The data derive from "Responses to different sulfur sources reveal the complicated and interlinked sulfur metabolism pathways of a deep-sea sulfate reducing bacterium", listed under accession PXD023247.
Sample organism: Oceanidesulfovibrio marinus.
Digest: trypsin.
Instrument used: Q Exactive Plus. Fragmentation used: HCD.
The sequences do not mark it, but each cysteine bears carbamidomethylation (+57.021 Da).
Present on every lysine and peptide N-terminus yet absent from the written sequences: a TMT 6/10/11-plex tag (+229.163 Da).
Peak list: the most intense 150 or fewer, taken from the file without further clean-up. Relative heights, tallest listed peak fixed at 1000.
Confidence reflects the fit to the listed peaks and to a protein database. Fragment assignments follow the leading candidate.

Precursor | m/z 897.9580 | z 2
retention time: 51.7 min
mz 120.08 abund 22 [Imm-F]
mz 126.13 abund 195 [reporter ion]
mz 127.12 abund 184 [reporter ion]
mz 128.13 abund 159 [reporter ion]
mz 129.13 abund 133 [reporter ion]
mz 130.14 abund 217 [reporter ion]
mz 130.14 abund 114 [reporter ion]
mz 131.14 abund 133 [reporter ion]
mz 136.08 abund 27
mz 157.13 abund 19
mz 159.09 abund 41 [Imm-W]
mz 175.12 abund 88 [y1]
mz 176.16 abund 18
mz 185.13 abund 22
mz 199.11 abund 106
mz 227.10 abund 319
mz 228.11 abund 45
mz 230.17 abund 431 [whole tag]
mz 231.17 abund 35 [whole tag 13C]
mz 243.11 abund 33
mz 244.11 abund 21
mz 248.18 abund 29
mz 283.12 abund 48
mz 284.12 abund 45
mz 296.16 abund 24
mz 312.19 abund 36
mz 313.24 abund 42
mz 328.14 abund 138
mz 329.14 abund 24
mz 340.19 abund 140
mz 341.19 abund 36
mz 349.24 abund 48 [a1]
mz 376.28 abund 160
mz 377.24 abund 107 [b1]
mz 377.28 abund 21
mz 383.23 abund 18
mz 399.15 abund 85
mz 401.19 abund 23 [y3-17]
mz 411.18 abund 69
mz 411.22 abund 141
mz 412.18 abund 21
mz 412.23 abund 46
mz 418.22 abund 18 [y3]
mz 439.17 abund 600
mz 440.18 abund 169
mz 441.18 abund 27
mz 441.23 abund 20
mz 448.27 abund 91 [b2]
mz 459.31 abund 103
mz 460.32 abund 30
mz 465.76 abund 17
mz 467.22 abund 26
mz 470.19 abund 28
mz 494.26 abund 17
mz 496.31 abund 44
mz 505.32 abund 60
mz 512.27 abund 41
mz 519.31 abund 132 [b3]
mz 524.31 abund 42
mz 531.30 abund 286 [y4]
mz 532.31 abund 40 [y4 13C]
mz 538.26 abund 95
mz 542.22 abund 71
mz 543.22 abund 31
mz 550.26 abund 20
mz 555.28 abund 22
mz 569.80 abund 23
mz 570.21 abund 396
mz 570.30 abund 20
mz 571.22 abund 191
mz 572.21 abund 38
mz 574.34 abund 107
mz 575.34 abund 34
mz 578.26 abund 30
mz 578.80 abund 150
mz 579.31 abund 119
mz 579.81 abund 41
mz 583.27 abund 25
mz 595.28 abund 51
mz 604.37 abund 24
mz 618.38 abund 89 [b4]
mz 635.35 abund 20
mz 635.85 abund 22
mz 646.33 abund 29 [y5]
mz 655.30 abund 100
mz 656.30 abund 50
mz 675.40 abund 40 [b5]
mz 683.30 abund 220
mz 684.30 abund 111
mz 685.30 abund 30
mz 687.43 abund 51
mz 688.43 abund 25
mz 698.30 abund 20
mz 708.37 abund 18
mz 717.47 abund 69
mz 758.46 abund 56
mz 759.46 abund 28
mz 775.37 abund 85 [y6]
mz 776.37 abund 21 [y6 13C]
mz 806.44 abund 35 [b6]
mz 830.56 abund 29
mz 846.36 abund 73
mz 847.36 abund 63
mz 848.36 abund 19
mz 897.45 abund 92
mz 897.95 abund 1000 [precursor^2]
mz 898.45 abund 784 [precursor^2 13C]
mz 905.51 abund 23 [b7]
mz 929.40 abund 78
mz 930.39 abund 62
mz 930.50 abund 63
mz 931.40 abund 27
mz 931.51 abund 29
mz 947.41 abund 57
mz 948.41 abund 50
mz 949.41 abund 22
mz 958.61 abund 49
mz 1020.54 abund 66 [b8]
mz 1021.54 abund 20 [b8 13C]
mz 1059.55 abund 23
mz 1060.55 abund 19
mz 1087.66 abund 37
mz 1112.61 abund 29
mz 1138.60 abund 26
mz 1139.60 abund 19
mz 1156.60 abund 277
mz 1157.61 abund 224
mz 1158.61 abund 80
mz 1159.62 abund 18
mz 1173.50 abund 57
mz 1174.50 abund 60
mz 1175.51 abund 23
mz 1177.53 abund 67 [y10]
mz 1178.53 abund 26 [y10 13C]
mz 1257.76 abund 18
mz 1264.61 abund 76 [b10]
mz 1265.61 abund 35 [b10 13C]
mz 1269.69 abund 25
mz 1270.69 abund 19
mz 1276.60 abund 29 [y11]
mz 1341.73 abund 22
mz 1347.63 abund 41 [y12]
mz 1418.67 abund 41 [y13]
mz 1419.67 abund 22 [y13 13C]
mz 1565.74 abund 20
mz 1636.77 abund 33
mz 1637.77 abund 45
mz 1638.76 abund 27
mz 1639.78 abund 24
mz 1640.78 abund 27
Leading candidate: FAAVGMVDEDLGWR
Probability: 0.99
Elemental formula: C78[13C]4H124N19[15N]O23S
Explained intensity: 41%
Bonds covered: 12 of 13
Order not fixed by the main ion series: G12-W13